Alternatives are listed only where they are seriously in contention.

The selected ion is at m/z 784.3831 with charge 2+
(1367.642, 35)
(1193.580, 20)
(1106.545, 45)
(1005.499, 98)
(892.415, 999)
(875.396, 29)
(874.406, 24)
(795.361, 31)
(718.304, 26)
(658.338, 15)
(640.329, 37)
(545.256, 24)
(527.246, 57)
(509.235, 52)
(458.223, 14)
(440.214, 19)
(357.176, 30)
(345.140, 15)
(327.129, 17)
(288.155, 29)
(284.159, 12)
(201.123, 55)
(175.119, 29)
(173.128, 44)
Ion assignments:
a2 173.128
y1 175.119
b2 201.123
b3 288.155
b4-18 357.176
b6-18 545.256
b7-18 658.338
y7 795.361
y8-18 874.406
y8-17 875.396
y8 892.415
y9 1005.499
y10 1106.545
y11 1193.580
y13 1367.642
Peptide matches:
1) SLSSSTLPPSYASDR (secure, 99%)
Mods: none
Formula: C66H106N18O26
Theoretical neutral mass: 1566.7526 Da
Precursor mass error: -0.6 ppm
Bond coverage: 8 of 14
Species: Mus musculus
Neutral mass: 1566.752 Da
Order not fixed by the main ion series: S1-L2, P9-D14

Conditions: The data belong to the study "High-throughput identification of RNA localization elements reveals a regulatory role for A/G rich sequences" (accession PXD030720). Sample from Mus musculus. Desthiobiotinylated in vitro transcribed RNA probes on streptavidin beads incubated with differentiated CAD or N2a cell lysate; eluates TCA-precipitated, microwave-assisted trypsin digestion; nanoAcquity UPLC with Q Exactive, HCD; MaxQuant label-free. Experimental condition: material: RNA pull-down eluate from differentiated neuronal cell lysate; extract: desthiobiotinylated RNA affinity purification. Proteolysis was carried out with trypsin. For these measurements the instrument was Q Exactive HF. The peak lists were processed by MaxQuant, which moves fragments of known charge to their 1+ m/z.